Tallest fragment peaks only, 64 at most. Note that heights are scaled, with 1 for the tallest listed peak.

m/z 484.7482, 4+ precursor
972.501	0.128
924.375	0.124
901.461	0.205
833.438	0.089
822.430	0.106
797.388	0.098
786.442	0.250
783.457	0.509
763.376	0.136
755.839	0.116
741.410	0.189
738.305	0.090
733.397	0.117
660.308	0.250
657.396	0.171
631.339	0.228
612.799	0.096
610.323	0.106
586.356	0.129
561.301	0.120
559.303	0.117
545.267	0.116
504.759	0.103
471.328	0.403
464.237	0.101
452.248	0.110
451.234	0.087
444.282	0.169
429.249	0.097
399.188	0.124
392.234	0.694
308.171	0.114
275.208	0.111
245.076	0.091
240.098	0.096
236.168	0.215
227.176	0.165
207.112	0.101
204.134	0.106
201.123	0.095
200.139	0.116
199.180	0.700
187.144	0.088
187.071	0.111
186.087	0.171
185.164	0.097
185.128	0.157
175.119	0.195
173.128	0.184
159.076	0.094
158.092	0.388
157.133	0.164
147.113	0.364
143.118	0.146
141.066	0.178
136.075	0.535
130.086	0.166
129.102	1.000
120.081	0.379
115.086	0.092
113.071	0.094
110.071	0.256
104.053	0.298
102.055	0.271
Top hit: IIAKYDEMADEADPVKK
Confidence in the match: 99%
Monoisotopic mass: 1934.9659 Da
Error: -1.2 ppm
Bonds covered: 11 of 16
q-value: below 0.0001
Order not fixed by the main ion series: A3-K4, Y5-E7, P14-V15
What each peak is: 102.055 (immonium E), 104.053 (immonium M), 129.102 (y1-H2O), 130.086 (y1-NH3), 136.075 (immonium Y), 147.113 (y1), 199.180 (a2), 227.176 (b2), 236.168 (y4²⁺), 275.208 (y2), 451.234 (y8²⁺), 471.328 (y4), 586.356 (y5), 657.396 (y6), 755.839 (y13²⁺), 786.442 (y7), 833.438 (b7), 901.461 (y8), 972.501 (y9)

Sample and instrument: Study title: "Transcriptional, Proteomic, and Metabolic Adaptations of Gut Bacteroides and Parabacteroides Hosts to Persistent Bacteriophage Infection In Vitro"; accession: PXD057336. Digestion protease: trypsin. Instrument: Orbitrap Exploris 480, HCD.